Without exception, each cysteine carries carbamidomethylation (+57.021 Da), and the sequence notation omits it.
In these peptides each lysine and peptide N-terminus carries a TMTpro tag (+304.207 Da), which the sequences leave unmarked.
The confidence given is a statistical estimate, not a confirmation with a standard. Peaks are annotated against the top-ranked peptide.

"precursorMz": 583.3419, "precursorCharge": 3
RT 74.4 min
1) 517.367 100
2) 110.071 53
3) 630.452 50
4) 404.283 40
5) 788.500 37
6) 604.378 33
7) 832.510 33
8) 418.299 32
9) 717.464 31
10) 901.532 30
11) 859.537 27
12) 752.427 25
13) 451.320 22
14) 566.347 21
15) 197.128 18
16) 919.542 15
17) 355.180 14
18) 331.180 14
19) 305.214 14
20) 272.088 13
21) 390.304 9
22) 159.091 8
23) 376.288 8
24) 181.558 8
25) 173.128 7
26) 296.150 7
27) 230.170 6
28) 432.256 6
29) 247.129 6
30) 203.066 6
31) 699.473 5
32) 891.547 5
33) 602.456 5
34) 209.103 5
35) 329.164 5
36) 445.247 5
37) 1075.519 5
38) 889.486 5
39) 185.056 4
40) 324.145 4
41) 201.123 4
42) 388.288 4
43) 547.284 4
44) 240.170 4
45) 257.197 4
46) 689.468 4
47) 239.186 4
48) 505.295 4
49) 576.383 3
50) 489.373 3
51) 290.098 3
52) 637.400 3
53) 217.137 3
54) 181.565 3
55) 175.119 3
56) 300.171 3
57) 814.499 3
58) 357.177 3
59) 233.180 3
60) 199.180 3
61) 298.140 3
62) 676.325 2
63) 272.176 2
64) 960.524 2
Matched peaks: 451.320 = y1; 566.347 = y2; 752.427 = y3; 889.486 = y4; 445.247 = y4++; 960.524 = y5; 418.299 = b1; 604.378 = b2; 717.464 = b3; 788.500 = b4; 859.537 = b5; 390.304 = a1; 576.383 = a2; 689.468 = a3; 110.071 = immonium H; 159.091 = immonium W; 305.214 = whole tag
Peptide: IWLAAHWDK, firm
Mods: only the fixed ones
Calculated mass: 1747.0067 Da
Precursor error: -1.6 ppm
Cleavages seen: 8 of 8
Protein: Double-strand-break repair protein rad21 homolog (RAD21, O60216)
Position in protein: 17-25
Organism: Homo sapiens
Measured neutral mass: 1747.004 Da

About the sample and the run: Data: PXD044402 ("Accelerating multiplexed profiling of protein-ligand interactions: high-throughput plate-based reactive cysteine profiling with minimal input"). In terms of species, the sample is from Homo sapiens. Experimental condition: strain: HEK293T; material: cell lysate; extract: DBIA-labelled cysteine peptides, streptavidin enrichment. Digestion enzyme: trypsin. The instrument in this experiment was Orbitrap Eclipse; ions were fragmented by HCD.